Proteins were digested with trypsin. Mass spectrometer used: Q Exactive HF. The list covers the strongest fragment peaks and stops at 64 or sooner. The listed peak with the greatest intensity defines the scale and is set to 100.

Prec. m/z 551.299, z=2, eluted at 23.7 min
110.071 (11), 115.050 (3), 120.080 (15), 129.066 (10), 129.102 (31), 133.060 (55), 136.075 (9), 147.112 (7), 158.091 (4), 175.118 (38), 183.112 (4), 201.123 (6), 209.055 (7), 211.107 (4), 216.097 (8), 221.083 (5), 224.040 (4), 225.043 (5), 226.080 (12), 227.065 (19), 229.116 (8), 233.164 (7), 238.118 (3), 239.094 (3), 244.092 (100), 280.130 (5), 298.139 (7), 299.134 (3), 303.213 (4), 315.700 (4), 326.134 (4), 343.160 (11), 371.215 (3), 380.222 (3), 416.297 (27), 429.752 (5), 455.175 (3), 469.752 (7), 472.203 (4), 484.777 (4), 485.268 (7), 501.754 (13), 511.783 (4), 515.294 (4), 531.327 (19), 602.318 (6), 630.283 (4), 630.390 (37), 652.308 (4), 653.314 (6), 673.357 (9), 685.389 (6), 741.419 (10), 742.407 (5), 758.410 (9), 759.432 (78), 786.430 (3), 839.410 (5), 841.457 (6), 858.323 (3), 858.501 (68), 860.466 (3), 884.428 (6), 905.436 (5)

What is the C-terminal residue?
R, that is, arginine.

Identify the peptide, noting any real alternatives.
{"DQVEVDLKR": 0.99}

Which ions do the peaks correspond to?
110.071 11 unassigned
115.050 3 unassigned
120.080 15 unassigned
129.066 10 unassigned
129.102 31 unassigned
133.060 55 unassigned
136.075 9 unassigned
147.112 7 unassigned
158.091 4 y1-NH3
175.118 38 y1
183.112 4 unassigned
201.123 6 int VE-CO
209.055 7 unassigned
211.107 4 int VE-H2O
216.097 8 a2
221.083 5 unassigned
224.040 4 unassigned
225.043 5 unassigned
226.080 12 b2-H2O
227.065 19 b2-NH3
229.116 8 int VE
233.164 7 unassigned
238.118 3 unassigned
239.094 3 unassigned
244.092 100 b2
280.130 5 unassigned
298.139 7 unassigned
299.134 3 unassigned
303.213 4 y2
315.700 4 y5++
326.134 4 b3-NH3
343.160 11 b3
371.215 3 y6-H2O++
380.222 3 y6++
416.297 27 y3
429.752 5 y7++
455.175 3 b4-NH3
469.752 7 unassigned
472.203 4 b4
484.777 4 y8-H2O++
485.268 7 y8-NH3++
501.754 13 unassigned
511.783 4 unassigned
515.294 4 unassigned
531.327 19 y4
602.318 6 unassigned
630.283 4 unassigned
630.390 37 y5
652.308 4 unassigned
653.314 6 unassigned
673.357 9 unassigned
685.389 6 unassigned
741.419 10 y6-H2O
742.407 5 y6-NH3
758.410 9 unassigned
759.432 78 y6
786.430 3 unassigned
839.410 5 unassigned
841.457 6 unassigned
858.323 3 unassigned
858.501 68 y7
860.466 3 unassigned
884.428 6 unassigned
905.436 5 unassigned